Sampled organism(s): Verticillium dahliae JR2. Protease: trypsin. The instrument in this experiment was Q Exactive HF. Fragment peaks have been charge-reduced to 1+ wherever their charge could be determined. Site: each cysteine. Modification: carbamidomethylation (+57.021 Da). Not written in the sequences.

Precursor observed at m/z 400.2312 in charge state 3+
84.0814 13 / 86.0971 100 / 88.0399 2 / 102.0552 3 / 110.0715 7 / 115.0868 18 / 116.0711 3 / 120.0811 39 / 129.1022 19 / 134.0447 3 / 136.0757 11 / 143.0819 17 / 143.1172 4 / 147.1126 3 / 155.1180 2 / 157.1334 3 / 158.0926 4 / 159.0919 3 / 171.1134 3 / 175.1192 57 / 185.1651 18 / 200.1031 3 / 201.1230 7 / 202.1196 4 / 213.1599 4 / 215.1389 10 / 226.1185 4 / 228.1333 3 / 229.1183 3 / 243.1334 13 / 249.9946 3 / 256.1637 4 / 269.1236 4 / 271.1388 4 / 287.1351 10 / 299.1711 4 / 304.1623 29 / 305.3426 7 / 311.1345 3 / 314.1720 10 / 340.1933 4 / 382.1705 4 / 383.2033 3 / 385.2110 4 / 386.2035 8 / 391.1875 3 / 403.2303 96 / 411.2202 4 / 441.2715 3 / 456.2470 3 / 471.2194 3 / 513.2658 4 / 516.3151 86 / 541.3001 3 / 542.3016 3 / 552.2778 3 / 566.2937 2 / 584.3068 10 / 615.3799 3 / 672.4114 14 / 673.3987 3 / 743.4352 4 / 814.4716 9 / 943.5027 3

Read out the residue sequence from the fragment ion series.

For precursor m/z 400.2312 and charge 3+: neutral mass 1197.672 Da.

Starting from water plus a proton (19.018), the y series reads from the C-terminus:
y1 175.1192: +156.1014 = R
y2 304.1623: +129.0431 = E
y3 403.2303: +99.0680 = V
y4 516.3151: +113.0848 = L/I
y5 615.3799: +99.0648 = V
y6 672.4114: +57.0315 = G
y7 743.4352: +71.0238 = A
y8 814.4716: +71.0364 = A
End of the y ladder to MH+: 384.21 = a gap (residues unknown)

The b ions, taken from the N-terminus, build up from a proton (1.007):
b2 143.0819: +142.0746 = maybe A + A
b3 256.1637: +113.0818 = L/I
b4 385.2110: +129.0473 = E
b5 456.2470: +71.0360 = A
b? 584.3068: +128.0598 = a gap that could be Q, or A + G

Combined: (142.0746 Da)LEAAGVLVER. These steps give only the mass of each gap. L is written for L/I.

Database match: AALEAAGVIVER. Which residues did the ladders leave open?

Gap 142.0746 -> AA (142.074)
The whole peptide comes to 1197.672 Da, against 1197.672 measured.

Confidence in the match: confident, 99%
Ion assignments: 175.1192: y1, 304.1623: y2, 403.2303: y3, 202.1196: y3^2, 516.3151: y4, 615.3799: y5, 672.4114: y6, 743.4352: y7, 814.4716: y8, 143.0819: b2, 256.1637: b3, 385.2110: b4, 456.2470: b5, 584.3068: b7, 158.0926: y1-NH3, 287.1351: y2-NH3, 386.2035: y3-NH3, 566.2937: b7-H2O, 115.0868: a2, 185.1651: internal VI-CO, 200.1031: internal AAG, 201.1230: internal VE-CO, 213.1599: internal VI, 215.1389: internal LE-CO, 228.1333: internal AGV, 229.1183: internal VE, 243.1334: internal LE, 299.1711: internal AAGV, 314.1720: internal ALE, 441.2715: internal VIVE, 86.0971: Imm-L/I, 102.0552: Imm-E